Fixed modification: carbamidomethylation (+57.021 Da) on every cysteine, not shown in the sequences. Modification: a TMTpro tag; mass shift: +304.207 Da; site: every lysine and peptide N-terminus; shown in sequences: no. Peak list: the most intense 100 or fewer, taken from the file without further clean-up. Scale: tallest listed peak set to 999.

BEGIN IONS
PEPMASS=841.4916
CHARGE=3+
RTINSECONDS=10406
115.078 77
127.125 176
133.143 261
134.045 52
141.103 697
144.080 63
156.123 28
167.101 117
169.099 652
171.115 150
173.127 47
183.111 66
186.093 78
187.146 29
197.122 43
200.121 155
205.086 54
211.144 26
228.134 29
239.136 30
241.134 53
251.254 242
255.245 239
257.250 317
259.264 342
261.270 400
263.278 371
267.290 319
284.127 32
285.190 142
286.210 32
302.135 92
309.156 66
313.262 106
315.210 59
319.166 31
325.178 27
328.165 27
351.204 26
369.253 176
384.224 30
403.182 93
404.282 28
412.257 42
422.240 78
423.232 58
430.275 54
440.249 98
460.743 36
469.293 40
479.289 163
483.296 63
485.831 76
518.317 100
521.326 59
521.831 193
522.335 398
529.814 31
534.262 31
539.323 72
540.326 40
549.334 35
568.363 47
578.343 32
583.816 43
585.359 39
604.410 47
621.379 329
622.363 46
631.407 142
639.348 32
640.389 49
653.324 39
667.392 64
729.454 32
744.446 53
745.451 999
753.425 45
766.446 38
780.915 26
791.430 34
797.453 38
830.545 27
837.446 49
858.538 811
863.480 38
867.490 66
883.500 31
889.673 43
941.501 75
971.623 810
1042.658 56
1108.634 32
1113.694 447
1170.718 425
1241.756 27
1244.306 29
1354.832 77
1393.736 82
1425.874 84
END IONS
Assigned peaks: b5+ at 745.451; b6+ at 858.538; b7+ at 971.623; b9+ at 1113.694; b10+ at 1170.718; reporter ion at 133.143; reporter ion at 127.125; b4+ at 631.407; internal PAASL at 440.249; y4+ at 403.182; y3+ at 302.135; b13+ at 1425.874; b12+ at 1354.832; y10+ at 941.501; b8+ at 1042.658; internal NLLA at 412.257; y3-H2O+ at 284.127; internal GGI at 228.134; b1+ at 404.282; b11+ at 1241.756; a6+ at 830.545
Call: VGGINLLAAGAIAGVPAASLVTPAD (confidence 99%)
Modified residues: only the fixed ones | Precursor error: +3.5 ppm | Specificity: one end was not made by the enzyme

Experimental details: Sampled organism(s): Cricetulus griseus. Recorded for this sample: run type: fraction series; strain: CHO-K1 GS; material: cells; extract: tryptic peptides, high pH reversed-phase fraction; fraction: fraction 1. The digesting enzyme was trypsin. Tandem mass spectra were obtained on timsTOF Pro.